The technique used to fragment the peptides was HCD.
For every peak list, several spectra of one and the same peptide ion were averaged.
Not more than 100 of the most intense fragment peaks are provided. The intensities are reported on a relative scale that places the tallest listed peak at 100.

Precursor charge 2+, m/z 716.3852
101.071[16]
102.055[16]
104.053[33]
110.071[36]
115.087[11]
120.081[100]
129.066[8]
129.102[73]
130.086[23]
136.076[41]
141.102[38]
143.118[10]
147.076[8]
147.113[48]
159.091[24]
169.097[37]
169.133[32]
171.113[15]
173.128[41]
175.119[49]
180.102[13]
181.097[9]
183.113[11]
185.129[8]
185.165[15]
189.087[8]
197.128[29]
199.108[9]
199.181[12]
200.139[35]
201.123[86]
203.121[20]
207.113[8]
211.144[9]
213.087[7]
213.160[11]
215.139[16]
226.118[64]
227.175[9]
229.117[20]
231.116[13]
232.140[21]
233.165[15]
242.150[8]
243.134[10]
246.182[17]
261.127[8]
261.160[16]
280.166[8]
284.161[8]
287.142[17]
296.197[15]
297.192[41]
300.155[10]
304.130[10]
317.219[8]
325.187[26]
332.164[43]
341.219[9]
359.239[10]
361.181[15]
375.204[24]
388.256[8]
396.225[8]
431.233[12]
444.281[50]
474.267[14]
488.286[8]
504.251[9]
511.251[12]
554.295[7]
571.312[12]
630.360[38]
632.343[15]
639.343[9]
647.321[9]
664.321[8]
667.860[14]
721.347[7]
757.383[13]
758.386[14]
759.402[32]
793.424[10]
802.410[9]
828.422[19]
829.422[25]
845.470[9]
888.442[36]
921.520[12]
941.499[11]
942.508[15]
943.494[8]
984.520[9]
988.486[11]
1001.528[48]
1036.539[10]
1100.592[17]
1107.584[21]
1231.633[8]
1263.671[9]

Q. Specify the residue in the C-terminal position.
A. Lysine [K].

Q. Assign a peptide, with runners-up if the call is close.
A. PAGVADKYWPTVK
Reliability: 99%

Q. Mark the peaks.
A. 147.113 y1, 246.182 y2, 444.281 y4, 630.360 y5, 793.424 y6, 921.520 y7, 1036.539 y8, 1107.584 y9, 554.295 y9 2+, 1263.671 y11, 632.343 y11 2+, 667.860 y12 2+, 169.097 b2, 226.118 b3, 325.187 b4, 396.225 b5, 511.251 b6, 639.343 b7, 802.410 b8, 988.486 b9, 129.102 y1-H2O, 130.086 y1-NH3, 141.102 a2, 297.192 a4, 136.076 immonium Y, 159.091 immonium W